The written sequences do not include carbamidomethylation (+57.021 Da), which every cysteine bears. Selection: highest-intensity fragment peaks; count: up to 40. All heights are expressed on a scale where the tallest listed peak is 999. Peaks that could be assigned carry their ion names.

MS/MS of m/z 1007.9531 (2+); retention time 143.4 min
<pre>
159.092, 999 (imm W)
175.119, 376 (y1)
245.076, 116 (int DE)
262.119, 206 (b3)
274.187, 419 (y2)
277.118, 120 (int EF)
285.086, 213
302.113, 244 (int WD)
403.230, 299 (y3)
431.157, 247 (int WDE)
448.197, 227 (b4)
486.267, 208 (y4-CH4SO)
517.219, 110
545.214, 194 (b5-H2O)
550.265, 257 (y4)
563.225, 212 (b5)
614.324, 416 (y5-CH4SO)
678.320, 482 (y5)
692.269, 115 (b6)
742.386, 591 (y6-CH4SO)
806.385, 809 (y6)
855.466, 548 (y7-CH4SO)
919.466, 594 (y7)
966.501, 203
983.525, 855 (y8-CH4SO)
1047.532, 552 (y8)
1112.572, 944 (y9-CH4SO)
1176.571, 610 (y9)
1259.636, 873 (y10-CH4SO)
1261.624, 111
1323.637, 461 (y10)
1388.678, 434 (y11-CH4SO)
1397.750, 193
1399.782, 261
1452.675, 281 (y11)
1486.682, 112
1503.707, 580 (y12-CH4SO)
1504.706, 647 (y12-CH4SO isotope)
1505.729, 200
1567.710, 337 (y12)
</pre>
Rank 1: GGFWDEFEQLQQM(ox)EVR
Est. probability: 0.99
Mods: oxidation on M13
Chemical formula: C89H127N23O29S
Theoretical neutral mass: 2013.8891 Da
Precursor error: +1.3 ppm
Protein match: Tyrosine-protein phosphatase non-receptor type (MEDL_4107, A0A8S3PZ24)
Organism: Mytilus edulis

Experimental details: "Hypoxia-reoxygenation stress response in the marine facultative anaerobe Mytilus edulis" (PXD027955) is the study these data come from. The sample was prepared from Mytilus edulis. Conditions of this sample: material: digestive gland mitochondria; extract: phosphoprotein enrichment; treatment: normoxic control. The enzyme used for digestion was trypsin. Spectra were acquired on Q Exactive.